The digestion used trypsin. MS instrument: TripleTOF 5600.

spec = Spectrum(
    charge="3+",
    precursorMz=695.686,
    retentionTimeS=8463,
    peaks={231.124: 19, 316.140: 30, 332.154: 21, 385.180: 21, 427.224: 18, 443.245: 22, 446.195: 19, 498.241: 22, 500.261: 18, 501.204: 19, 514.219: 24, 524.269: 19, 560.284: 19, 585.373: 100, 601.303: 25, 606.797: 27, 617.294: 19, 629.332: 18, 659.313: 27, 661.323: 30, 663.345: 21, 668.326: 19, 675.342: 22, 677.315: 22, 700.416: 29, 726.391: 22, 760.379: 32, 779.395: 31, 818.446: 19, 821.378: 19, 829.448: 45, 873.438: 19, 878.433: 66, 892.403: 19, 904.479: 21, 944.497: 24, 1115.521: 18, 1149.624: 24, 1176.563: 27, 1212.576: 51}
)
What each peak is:
ion	m/z
y5	585.373
y7 +ED	829.448
y10 +GND	1115.521
y11 +P	1212.576
y11^2+	606.797
y12^2+ +L	663.345
b7	760.379
Best match: VVAEDVFLPGNDEDPIVTR (probable)
Modified residues: none
Calculated monoisotopic mass: 2084.0426 Da
Intensity explained: 28%
Cleavages seen: 5 of 18
Order taken from the database: V1-F7, G10-D12, E13-D14, P15-R19